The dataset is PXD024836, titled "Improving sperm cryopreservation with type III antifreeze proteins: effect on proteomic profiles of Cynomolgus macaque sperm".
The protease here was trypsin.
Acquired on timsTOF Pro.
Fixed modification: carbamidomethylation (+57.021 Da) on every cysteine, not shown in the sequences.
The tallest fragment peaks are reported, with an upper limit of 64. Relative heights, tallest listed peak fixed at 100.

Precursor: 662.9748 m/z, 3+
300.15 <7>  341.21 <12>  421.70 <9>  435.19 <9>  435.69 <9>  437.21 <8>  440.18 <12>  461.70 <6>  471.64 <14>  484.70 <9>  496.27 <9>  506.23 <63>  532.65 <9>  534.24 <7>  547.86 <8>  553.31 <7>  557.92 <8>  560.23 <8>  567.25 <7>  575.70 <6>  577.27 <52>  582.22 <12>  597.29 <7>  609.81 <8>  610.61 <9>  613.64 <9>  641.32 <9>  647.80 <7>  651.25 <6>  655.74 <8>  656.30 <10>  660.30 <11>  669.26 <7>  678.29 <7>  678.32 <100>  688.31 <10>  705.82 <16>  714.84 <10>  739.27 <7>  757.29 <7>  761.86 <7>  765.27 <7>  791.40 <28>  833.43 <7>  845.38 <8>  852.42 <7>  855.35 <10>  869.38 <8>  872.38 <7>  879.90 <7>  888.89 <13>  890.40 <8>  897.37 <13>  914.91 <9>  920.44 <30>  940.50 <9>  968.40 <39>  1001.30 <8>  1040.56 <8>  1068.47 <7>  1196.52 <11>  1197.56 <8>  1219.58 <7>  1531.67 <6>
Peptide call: [Formyl]-IASEMAHEAVELTAAEMR [good]
Mods: formylation on the N-terminus
Precursor mass error: -8.1 ppm
Intensity explained: 54%
Precursor neutral mass: 1985.903 Da
Order taken from the database: I1-S3, E4-M5, A6-H7, E16-R18
Ion assignments: [(300.15, "b3"), (435.19, "y3"), (437.21, "int. HEAV"), (440.18, "b8-H2O++"), (484.70, "b9++"), (506.23, "y4"), (534.24, "b10++"), (560.23, "b5"), (577.27, "y5"), (660.30, "y6-H2O"), (678.32, "y6"), (705.82, "b13++"), (791.40, "y7"), (897.37, "b8"), (914.91, "y17-NH3++"), (920.44, "y8"), (968.40, "b9"), (1196.52, "b11"), (1219.58, "y11")]